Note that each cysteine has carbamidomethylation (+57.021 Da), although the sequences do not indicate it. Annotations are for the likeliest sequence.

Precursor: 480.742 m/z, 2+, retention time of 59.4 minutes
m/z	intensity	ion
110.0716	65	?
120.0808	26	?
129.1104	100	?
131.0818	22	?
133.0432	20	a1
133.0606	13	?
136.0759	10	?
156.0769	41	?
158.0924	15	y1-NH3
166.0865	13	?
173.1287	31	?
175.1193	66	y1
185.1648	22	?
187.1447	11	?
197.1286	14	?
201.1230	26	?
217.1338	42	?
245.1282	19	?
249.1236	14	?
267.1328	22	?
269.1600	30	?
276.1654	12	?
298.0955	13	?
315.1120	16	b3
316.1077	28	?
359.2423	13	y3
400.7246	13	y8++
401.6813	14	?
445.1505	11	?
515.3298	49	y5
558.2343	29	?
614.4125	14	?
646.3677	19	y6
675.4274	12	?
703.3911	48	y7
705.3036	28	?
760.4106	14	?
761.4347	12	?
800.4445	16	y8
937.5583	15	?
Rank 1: CPGMGVALR
Match probability: 99%
PTMs: only the fixed ones | Explained intensity: 28% | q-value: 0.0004 | Specificity: one end was not made by the enzyme | Order taken from the database: G5-V6, A7-L8

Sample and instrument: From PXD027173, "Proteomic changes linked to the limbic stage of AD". Species: Homo sapiens. Proteolysis: trypsin. The mass spectrometer used was Q Exactive HF, with HCD as the fragmentation method.